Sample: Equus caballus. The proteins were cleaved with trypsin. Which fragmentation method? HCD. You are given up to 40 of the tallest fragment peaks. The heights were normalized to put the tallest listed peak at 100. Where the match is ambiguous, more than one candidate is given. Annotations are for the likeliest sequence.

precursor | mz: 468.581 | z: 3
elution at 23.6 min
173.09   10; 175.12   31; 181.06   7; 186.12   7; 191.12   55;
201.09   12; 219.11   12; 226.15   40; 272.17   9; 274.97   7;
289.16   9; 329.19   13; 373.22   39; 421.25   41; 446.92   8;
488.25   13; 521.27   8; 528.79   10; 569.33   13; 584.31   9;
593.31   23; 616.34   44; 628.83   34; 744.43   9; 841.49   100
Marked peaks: 841.49 is y7, 191.12 is a2, 616.34 is y5, 421.25 is y7 2+, 226.15 is internal-PK, 373.22 is y3, 628.83 is y11 2+, 175.12 is y1, 593.31 is y10 2+, 488.25 is y4, 201.09 is internal-AE, 219.11 is b2, 528.79 is y9 2+, 173.09 is internal-AE-CO, 744.43 is y6, 272.17 is y2, 584.31 is y10-H2O 2+
Peptide: FAESQPKKDTPR (prob. 0.99)
Modified residues: none | Molecular formula: C61H98N18O20 | Bond coverage: 10 of 11 | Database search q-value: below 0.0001 | Order not fixed by the main ion series: S4-Q5